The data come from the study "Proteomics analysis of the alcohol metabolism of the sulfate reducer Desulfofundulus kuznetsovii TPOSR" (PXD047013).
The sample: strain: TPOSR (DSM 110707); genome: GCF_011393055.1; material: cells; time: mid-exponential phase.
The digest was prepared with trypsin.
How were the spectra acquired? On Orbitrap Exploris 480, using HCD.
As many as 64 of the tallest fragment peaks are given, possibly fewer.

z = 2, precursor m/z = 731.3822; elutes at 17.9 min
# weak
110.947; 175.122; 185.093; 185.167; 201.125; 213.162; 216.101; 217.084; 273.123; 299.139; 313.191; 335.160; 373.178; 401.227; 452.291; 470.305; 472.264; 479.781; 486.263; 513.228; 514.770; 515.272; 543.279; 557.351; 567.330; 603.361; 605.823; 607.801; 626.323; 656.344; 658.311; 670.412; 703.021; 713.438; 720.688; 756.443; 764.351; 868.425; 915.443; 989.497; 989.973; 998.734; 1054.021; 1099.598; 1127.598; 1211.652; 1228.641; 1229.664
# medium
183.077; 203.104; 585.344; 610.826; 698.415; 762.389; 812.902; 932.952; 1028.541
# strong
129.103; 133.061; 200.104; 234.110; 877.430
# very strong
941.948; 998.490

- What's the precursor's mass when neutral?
  Take the m/z, subtract 1.00728, multiply what remains by 2, and you get 1460.750 Da.

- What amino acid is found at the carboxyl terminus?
  Asparagine, i.e. N.

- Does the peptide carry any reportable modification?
  No.

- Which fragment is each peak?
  {"y1": 133.06, "a2": 185.17, "b2": 213.16, "y2-H2O": 216.10, "y2-NH3": 217.08, "y2": 234.11, "y3": 335.16, "internal-KED": 373.18, "b4-H2O": 452.29, "b4": 470.31, "internal-LKED": 486.26, "b10++": 514.77, "b12-H2O++": 605.82, "b13-H2O++": 656.34, "b6": 698.42, "y8": 764.35, "y9": 877.43, "b10": 1028.54, "b11": 1127.60, "b12": 1228.64}

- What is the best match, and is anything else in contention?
  VLKEDIGTGDVTTN - near certain, 99%

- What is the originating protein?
  Probable nicotinate-nucleotide pyrophosphorylase [carboxylating] (SAMN02745219_01076, A0A1M6E041, Desulfofundulus thermosubterraneus), residues 13 to 26.

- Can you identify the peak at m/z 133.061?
  Identity of m/z 133.061: y1 - the last residue (N), charge 1+.